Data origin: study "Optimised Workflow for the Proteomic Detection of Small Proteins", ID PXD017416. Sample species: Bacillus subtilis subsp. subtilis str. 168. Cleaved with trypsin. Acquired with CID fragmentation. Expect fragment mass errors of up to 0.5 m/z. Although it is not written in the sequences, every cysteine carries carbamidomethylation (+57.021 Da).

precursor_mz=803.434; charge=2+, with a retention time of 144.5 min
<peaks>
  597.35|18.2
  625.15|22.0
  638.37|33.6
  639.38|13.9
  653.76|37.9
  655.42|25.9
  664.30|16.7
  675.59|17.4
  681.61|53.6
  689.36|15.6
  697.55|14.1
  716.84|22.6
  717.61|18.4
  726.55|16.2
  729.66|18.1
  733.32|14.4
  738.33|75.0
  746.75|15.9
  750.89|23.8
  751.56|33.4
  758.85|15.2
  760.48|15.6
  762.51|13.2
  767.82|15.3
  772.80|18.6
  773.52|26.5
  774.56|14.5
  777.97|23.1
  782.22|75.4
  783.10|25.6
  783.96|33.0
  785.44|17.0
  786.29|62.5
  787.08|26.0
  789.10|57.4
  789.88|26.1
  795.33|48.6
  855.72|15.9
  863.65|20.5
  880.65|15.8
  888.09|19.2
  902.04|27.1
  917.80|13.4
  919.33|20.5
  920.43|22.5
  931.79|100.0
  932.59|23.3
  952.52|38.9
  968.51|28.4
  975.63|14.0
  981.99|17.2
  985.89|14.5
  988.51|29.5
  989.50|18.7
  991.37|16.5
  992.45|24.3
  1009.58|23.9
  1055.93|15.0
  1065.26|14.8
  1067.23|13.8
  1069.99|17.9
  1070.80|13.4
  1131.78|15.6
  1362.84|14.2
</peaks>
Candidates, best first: {"(carb)-AMKTYLEEPAALIL": "medium"}
Peak annotations:
  597.35 y6
  726.55 y7
  855.72 y8
  968.51 y9
  1131.78 y10
  746.75 y13++
  638.37 b5
  751.56 b6
  880.65 b7
  1009.58 b8
  733.32 b6-H2O
  992.45 b8-NH3
  795.33 precursor-NH3++
  639.38 b5 M+1